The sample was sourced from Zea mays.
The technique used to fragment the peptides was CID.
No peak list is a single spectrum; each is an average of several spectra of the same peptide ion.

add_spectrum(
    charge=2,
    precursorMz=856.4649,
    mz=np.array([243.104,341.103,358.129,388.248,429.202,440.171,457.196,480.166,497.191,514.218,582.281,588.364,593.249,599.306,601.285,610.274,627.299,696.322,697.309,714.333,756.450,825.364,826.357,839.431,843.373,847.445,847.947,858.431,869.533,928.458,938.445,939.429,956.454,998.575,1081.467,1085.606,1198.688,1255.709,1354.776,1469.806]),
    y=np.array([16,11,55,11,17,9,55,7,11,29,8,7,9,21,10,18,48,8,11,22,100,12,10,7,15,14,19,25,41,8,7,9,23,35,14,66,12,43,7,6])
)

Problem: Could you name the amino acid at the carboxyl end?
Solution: K (lysine).

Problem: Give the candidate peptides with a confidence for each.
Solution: NQDVGLSELPATVAAVK
P(correct): 99%

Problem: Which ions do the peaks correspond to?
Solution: 243.104 b(2); 341.103 b(3)-NH3; 358.129 b(3); 388.248 y(4); 429.202 a(4); 440.171 b(4)-NH3; 457.196 b(4); 497.191 b(5)-NH3; 514.218 b(5); 588.364 y(6); 599.306 a(6); 610.274 b(6)-NH3; 627.299 b(6); 696.322 b(7)-H2O; 697.309 b(7)-NH3; 714.333 b(7); 756.450 y(8); 825.364 b(8)-H2O; 826.357 b(8)-H2O iso1; 843.373 b(8); 847.445 precursor-H2O++; 847.947 precursor-NH3++; 869.533 y(9); 928.458 a(9); 938.445 b(9)-H2O; 939.429 b(9)-NH3; 956.454 b(9); 998.575 y(10); 1085.606 y(11); 1198.688 y(12); 1255.709 y(13); 1354.776 y(14); 1469.806 y(15)

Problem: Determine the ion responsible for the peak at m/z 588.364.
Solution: m/z 588.364 is identified as y(6), representing the last 6 residues (TVAAVK), charge 1+.

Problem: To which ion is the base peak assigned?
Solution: The peak at m/z 756.450 is y(8): the last 8 residues (PATVAAVK), charge 1+.

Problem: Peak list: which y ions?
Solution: y4, y6, y8, y9, y10, y11, y12, y13, y14 and y15.

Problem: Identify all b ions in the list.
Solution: b2, b3, b4, b5, b6, b7, b8 and b9.